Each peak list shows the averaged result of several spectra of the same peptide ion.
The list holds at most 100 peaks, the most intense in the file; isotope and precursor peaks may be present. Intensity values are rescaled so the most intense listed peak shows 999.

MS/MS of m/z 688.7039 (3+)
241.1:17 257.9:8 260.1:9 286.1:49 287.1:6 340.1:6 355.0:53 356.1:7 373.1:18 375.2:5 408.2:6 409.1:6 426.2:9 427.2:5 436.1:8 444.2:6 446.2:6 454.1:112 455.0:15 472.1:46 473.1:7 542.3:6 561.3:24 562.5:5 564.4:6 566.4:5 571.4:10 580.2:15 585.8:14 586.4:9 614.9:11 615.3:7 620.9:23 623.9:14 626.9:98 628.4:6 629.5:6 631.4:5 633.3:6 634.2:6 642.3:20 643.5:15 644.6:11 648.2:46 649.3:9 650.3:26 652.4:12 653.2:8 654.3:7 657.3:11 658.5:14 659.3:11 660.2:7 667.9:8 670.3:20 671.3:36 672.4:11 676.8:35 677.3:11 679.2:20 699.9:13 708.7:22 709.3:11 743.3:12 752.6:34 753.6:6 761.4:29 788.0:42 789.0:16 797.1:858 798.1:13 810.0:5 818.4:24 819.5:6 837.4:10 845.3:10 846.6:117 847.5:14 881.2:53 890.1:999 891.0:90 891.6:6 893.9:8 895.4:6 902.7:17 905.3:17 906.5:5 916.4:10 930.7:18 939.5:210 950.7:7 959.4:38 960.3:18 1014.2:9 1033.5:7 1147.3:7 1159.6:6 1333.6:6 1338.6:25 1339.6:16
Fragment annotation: [(561.3, "y5"), (648.2, "y6 +S"), (761.4, "y7 +I"), (818.4, "y8 +G"), (642.3, "y13²⁺"), (797.1, "y16²⁺ +PLV"), (846.6, "y17²⁺ +V"), (890.1, "y18²⁺ +S"), (939.5, "y19²⁺ +V"), (626.9, "y19³⁺"), (650.3, "y20³⁺ +A"), (286.1, "b3 +DAV"), (472.1, "b5 +SV"), (752.6, "b16²⁺"), (788.0, "y16-H2O²⁺"), (454.1, "b5-H2O"), (455.0, "b5-H2O+i"), (473.1, "b5+i"), (649.3, "y6+i"), (819.5, "y8+i")]
Best candidate: DAVSVPLVLHGASGISDADIK
Reliability: almost certain, 99%
Formula: C90H150N24O31; Theoretical neutral mass: 2063.0899 Da; Bond coverage: 10 of 20; Protein match: Uncharacterized protein YdjI (ydjI, P77704); Protein positions: 197-217; Taxon: Escherichia coli; Residues the ladder does not order: P6-V8, L9-S13, D17-K21

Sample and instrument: Sampled organism(s): Escherichia coli. Peptide fragmentation: CID. Fragment masses are of low resolution, good to about 0.5 m/z.